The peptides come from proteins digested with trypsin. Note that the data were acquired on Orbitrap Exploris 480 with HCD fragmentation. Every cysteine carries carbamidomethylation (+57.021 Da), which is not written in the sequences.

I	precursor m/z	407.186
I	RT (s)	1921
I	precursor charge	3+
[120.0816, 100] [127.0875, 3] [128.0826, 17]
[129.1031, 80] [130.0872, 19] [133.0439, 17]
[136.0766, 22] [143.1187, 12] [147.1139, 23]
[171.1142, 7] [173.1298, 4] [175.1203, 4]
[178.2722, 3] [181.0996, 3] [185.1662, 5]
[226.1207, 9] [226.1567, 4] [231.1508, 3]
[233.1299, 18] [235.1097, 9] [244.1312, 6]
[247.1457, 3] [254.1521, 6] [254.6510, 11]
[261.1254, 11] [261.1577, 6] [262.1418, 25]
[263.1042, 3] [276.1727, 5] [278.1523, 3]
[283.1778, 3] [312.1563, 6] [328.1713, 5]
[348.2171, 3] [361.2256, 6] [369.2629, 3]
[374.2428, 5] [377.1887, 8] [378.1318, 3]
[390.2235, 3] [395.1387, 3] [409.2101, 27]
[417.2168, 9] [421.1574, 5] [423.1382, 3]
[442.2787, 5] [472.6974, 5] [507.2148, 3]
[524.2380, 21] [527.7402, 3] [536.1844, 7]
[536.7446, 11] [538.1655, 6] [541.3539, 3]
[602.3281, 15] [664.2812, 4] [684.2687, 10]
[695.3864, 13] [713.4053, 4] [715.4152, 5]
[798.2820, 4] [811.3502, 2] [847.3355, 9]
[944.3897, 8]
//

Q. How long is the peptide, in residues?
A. A total of 9 residues.

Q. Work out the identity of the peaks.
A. y1+ 147.1139 | y2+ 262.1418 | y3+ 409.2101 | y4+ 524.2380 | y5+ 684.2687 | y6+ 847.3355 | y7+ 944.3897 | y7++ 472.6974 | y8++ 536.7446 | b2+ 276.1727 | b6+ 811.3502 | y1-H2O+ 129.1031 | y1-NH3+ 130.0872 | y2-H2O+ 244.1312 | y4-NH3+ 507.2148 | y8-H2O++ 527.7402 | KP internal 226.1567 | PY-CO internal 233.1299 | N(deam)F-CO internal 235.1097 | PY internal 261.1254 | N(deam)F internal 263.1042 | N(deam)FD internal 378.1318 | PYC internal 421.1574 | CN(deam)F internal 423.1382 | PYCN(deam) internal 536.1844 | CN(deam)FD internal 538.1655 | PYCN(deam)FD internal 798.2820 | imm(F) 120.0816 | imm(C(cam)) 133.0439 | imm(Y) 136.0766

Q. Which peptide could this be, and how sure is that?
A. FKPYCN(deam)FDK (prob. 99%)

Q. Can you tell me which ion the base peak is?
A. m/z 120.0816 is assigned as imm(F), that is, the immonium ion of phenylalanine.

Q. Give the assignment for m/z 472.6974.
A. The peak at m/z 472.6974 is the ion y7++, which here means the last 7 residues (PYCNFDK), charge 2+.

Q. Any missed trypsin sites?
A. No.

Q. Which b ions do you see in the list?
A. b2 and b6.